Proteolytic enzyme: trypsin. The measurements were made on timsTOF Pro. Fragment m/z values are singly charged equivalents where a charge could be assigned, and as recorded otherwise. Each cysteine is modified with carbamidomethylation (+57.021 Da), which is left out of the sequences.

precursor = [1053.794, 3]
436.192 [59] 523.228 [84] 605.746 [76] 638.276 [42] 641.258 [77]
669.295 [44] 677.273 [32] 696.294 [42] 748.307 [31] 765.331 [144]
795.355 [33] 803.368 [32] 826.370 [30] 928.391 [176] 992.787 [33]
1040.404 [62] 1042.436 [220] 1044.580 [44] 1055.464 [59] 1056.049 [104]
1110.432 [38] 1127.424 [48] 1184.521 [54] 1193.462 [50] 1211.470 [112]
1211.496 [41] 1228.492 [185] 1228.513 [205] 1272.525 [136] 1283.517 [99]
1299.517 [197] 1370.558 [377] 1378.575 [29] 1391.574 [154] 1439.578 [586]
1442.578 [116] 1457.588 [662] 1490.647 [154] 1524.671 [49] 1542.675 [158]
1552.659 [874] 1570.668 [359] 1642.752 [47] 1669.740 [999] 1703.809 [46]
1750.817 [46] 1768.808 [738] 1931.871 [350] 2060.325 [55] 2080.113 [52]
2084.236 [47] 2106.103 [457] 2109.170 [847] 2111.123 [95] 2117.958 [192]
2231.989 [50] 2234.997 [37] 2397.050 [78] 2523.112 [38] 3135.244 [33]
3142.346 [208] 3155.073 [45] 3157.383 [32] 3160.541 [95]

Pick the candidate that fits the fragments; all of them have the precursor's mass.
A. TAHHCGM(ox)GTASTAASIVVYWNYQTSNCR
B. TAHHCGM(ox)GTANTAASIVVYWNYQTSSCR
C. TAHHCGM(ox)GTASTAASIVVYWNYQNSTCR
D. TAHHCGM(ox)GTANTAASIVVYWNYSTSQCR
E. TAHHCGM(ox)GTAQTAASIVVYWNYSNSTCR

Option C. b and y ions with a match: 21 for A, 1 for B, 23 for C, 1 for D and 4 for E.

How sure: 98%
Peak labels: 436.19 [y(3)]; 523.23 [y(4)]; 605.75 [b(12)-H2O 2+]; 641.26 [b(13)-H2O 2+]; 696.29 [y(10) 2+]; 748.31 [y(6)-NH3]; 765.33 [y(6)]; 795.36 [y(12) 2+]; 826.37 [b(17)-H2O 2+]; 928.39 [y(7)]; 1040.40 [b(10)]; 1042.44 [y(8)]; 1127.42 [b(11)]; 1211.50 [y(9)-NH3]; 1228.49 [b(12)]; 1228.51 [y(9)]; 1299.52 [b(13)]; 1370.56 [b(14)]; 1391.57 [y(10)]; 1439.58 [b(15)-H2O]; 1457.59 [b(15)]; 1490.65 [y(11)]; 1542.68 [a(16)]; 1552.66 [b(16)-H2O]; 1570.67 [b(16)]; 1669.74 [b(17)]; 1768.81 [b(18)]; 1931.87 [b(19)]; 2117.96 [b(20)]; 2231.99 [b(21)]; 2523.11 [b(23)]